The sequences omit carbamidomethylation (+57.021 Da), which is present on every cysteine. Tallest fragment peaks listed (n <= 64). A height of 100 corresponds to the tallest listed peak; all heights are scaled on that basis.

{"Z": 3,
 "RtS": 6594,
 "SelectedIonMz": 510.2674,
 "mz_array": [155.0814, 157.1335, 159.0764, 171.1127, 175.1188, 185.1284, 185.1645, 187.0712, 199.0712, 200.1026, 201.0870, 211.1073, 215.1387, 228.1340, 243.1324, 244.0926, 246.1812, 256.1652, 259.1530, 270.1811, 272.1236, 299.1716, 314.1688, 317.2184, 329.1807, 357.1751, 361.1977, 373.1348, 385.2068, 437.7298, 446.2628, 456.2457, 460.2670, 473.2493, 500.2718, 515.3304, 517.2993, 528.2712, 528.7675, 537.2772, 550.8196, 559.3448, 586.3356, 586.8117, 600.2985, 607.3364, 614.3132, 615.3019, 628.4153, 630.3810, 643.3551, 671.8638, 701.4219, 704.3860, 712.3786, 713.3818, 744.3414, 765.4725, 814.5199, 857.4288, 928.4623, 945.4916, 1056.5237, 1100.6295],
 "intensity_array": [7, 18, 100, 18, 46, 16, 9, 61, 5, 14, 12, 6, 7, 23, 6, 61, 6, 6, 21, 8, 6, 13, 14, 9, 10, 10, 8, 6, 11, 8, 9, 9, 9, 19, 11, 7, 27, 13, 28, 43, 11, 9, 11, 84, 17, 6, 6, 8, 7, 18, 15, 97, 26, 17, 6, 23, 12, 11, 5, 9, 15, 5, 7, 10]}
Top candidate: DAGLVQAIEDWRR
Certainty: 99%
PTMs: none; Elemental formula: C66H105N21O21; Calculated monoisotopic mass: 1527.7794 Da; Mass error: +0.6 ppm; Matched intensity: 75%; Bonds covered: 8 of 12; Protein: Cys/Met metabolism PLP-dependent enzyme family protein (SPO3344, Q5LN68); Measured neutral mass: 1527.780 Da; Order not shown by the fragments: D1-A2, I8-D10, W11-R12
Peak annotations: 157.1335 -> internal AI-CO; 159.0764 -> a2; 171.1127 -> internal GL; 175.1188 -> y1; 185.1284 -> internal AI; 187.0712 -> b2; 200.1026 -> internal QA; 215.1387 -> internal IE-CO; 228.1340 -> internal VQ; 243.1324 -> internal IE; 244.0926 -> b3; 259.1530 -> y3²⁺; 270.1811 -> internal GLV; 299.1716 -> internal VQA; 314.1688 -> internal AIE; 329.1807 -> a4; 357.1751 -> b4; 437.7298 -> y6²⁺; 456.2457 -> b5; 473.2493 -> y7²⁺; 500.2718 -> y3-NH3; 517.2993 -> y3; 528.2712 -> y8-H2O²⁺; 528.7675 -> y8-NH3²⁺; 537.2772 -> y8²⁺; 586.8117 -> y9²⁺; 614.3132 -> y4-H2O; 615.3019 -> y4-NH3; 643.3551 -> y10²⁺; 671.8638 -> y11²⁺; 744.3414 -> y5-NH3; 857.4288 -> y6-NH3; 928.4623 -> y7-NH3; 945.4916 -> y7; 1056.5237 -> y8-NH3
Likely also present: VKGDAEILAAIEAVK (3+), giving 246.1812 -> y2; 317.2184 -> y3; 446.2628 -> y4; 559.3448 -> y5; 600.2985 -> b6; 630.3810 -> y6; 701.4219 -> y7; 713.3818 -> b7

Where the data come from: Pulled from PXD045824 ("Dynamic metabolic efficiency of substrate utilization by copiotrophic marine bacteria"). The study covers Alteromonas macleodii and Ruegeria pomeroyi DSS-3. Conditions of this sample: strain: DSS-3; material: cells; medium: glucose + acetate. Proteins were digested with trypsin. Instrument: Orbitrap Fusion.